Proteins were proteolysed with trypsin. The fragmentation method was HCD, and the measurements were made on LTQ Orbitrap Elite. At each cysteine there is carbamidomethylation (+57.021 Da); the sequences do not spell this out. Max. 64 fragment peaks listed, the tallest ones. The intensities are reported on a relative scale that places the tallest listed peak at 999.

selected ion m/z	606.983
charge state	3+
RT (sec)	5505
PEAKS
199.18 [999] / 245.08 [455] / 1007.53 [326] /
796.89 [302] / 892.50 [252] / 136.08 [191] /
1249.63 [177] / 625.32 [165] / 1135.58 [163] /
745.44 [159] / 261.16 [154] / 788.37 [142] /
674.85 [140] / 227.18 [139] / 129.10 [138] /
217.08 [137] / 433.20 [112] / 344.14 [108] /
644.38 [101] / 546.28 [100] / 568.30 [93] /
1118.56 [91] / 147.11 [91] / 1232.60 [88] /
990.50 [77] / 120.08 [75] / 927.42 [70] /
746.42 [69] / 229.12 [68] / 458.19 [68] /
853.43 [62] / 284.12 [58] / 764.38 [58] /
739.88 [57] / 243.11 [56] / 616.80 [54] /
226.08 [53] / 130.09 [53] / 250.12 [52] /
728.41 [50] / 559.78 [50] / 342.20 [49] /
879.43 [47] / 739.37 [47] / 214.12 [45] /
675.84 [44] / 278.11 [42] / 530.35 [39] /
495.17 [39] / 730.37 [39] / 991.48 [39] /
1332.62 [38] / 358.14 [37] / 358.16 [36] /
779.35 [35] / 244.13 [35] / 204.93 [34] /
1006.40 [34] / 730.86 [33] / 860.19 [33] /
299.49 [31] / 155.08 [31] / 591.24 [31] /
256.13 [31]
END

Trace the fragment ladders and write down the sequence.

Precursor: m/z 606.983; charge: 3+; neutral mass: 1817.927 Da.

From the C-terminus, the y series, with water plus one proton (19.018) as its origin:
y1 147.11: +128.09 = K
y2 261.16: +114.05 = N
y4 530.35: +269.19 = possibly L/I + R
y5 644.38: +114.03 = N
y6 745.44: +101.06 = T
y7 892.50: +147.06 = F
y8 1007.53: +115.03 = D
y9 1135.58: +128.05 = Q
y10 1249.63: +114.05 = N
From the final y ion to the whole peptide (MH+): 569.30 = a gap of unknown composition

b ladder from the N-terminus, baseline proton = 1.007:
b2 227.18: +226.17 = a gap consistent with L/I + L/I
b3 342.20: +115.02 = D

From b 342.20, y 1249.63 and the neutral mass: 228.11 = possibly D + L/I, or E + V, or M + P

From these steps alone: <226.17>D<228.11>NQDFTN<269.19>NK.

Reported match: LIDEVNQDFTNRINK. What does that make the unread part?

The gap of 226.17 is LI, calculated 226.168.
The gap of 228.11 is EV, calculated 228.111.
The gap of 269.19 is RI, calculated 269.185.
The whole peptide comes to 1817.927 Da, against 1817.927 measured.

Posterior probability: 99%
Fragment ions: 147.11 y1; 261.16 y2; 530.35 y4; 644.38 y5; 745.44 y6; 892.50 y7; 1007.53 y8; 1135.58 y9; 568.30 y9(2+); 1249.63 y10; 625.32 y10(2+); 674.85 y11(2+); 739.37 y12(2+); 796.89 y13(2+); 853.43 y14(2+); 227.18 b2; 342.20 b3; 129.10 y1-18; 130.09 y1-17; 244.13 y2-17; 728.41 y6-17; 990.50 y8-17; 1118.56 y9-17; 559.78 y9-17(2+); 1232.60 y10-17; 616.80 y10-17(2+); 730.37 y12-18(2+); 730.86 y12-17(2+); 788.37 y13-17(2+); 199.18 a2; 214.12 int(VN); 217.08 int(DE-28); 229.12 int(ID); 243.11 int(NQ); 245.08 int(DE); 344.14 int(DEV); 358.14 int(NQD); 358.16 int(IDE); 458.19 int(DEVN); 120.08 imm(F); 739.88 y12(2+) 13C